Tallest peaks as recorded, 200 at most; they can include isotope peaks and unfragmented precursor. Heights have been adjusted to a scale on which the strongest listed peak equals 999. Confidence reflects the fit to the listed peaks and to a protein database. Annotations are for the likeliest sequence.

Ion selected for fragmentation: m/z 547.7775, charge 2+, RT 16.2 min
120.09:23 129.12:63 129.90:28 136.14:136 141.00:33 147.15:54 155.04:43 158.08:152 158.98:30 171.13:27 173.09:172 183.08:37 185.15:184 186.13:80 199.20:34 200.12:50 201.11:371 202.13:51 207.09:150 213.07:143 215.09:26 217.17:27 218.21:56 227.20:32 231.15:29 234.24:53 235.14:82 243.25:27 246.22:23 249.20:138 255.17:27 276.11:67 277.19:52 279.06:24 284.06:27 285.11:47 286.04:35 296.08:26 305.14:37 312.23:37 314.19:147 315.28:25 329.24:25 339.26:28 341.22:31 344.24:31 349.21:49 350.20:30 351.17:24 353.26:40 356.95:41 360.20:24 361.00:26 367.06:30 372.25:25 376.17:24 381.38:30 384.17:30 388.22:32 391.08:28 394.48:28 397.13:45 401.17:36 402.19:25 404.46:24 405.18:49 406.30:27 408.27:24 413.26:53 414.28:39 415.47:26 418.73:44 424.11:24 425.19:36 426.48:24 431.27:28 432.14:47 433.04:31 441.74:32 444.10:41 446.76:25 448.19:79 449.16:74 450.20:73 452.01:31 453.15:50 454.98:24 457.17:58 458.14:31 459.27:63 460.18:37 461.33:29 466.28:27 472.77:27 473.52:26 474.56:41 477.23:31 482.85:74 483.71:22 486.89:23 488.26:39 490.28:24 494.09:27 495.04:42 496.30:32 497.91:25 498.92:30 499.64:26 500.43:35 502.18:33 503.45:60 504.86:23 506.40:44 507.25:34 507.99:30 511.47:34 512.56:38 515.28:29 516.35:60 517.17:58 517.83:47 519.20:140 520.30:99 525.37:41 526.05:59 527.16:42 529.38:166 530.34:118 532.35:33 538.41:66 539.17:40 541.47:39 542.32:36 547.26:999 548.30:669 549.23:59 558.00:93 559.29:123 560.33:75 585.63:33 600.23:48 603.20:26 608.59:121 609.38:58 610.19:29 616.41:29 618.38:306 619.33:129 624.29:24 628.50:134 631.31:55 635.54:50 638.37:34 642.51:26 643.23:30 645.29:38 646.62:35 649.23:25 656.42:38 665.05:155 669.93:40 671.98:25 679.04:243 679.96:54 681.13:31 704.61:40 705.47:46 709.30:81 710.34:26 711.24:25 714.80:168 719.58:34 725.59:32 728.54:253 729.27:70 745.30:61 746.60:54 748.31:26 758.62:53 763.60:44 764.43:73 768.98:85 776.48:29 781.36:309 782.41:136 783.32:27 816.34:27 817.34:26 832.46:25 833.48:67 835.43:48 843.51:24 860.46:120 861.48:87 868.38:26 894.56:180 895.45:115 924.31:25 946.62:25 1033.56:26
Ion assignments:
120.09 → y(1) +T
249.20 → y(2) +E
405.18 → y(3) +R
519.20 → y(4) +N
618.38 → y(5) +V
781.36 → y(6) +Y
894.56 → y(7) +L
201.11 → b(2) +AE
314.19 → b(3) +L
477.23 → b(4) +Y
231.15 → y(2)-H2O
388.22 → y(3)-NH3
183.08 → b(2)-H2O
296.08 → b(3)-H2O
459.27 → b(4)-H2O
173.09 → a(2)
136.14 → Imm-Y
619.33 → y(5) M+1
782.41 → y(6) M+1
895.45 → y(7) M+1
Proposed sequence: AELYVNRET
Probability correct: 0.99
PTMs: none; Calculated monoisotopic mass: 1093.5404 Da; Intensity explained: 20%; Bond coverage: 7 of 8; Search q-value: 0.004; Termini: one end was not made by the enzyme; Order not fixed by the main ion series: A1-E2

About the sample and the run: Sample conditions: organism: Ruminiclostridium cellulolyticum + Desulfovibrio vulgaris + Methanospirillum hungatei + Methanosaeta concilii; strain: H10 + Hildenborough + JF-1 + GP6; material: cells (quad-culture cell pellet); medium: modified VM medium with 10 g/L cellulose. Proteins were cut into peptides with trypsin. Instrument used: LTQ Orbitrap Elite. Fragmentation used: HCD. Fragment m/z values are accurate only to about 0.5.